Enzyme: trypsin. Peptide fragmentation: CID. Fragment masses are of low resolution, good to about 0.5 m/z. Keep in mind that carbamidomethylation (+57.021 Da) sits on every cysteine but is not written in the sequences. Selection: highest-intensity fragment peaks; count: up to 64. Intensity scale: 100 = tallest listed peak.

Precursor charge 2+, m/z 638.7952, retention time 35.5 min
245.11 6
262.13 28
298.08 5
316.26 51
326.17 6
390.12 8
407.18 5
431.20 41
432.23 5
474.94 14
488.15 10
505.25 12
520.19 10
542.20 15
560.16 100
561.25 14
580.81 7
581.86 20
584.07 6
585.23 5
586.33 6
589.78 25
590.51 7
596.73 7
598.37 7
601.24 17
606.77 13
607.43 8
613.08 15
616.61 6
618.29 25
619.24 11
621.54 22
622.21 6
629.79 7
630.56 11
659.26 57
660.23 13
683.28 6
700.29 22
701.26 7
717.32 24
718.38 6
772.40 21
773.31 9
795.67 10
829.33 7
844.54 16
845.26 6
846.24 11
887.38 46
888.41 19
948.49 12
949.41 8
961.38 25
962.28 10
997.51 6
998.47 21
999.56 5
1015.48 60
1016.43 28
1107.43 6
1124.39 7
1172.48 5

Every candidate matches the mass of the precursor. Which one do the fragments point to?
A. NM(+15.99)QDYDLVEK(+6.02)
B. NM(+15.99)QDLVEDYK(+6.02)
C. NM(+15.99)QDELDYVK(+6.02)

Option: B; peptide: NM(+15.99)QDLVEDYK(+6.02).

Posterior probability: 0.99
Assigned peaks: {"b2-NH3": 245.11, "b2": 262.13, "y2-H2O": 298.08, "y2": 316.26, "b3": 390.12, "y3": 431.20, "y3 isotope": 432.23, "b4-NH3": 488.15, "b4": 505.25, "y4-H2O": 542.20, "y4": 560.16, "y4 isotope": 561.25, "y9++": 581.86, "b5-NH3": 601.24, "b5": 618.29, "b5 isotope": 619.24, "precursor-H2O++": 629.79, "y5": 659.26, "y5 isotope": 660.23, "b6-NH3": 700.29, "b6-NH3 isotope": 701.26, "b6": 717.32, "b6 isotope": 718.38, "y6": 772.40, "y6 isotope": 773.31, "b7-NH3": 829.33, "b7": 846.24, "y7": 887.38, "y7 isotope": 888.41, "b8": 961.38, "b8 isotope": 962.28, "y8-H2O": 997.51, "y8-NH3": 998.47, "y8-NH3 isotope": 999.56, "y8": 1015.48, "y8 isotope": 1016.43, "b9-NH3": 1107.43, "b9": 1124.39}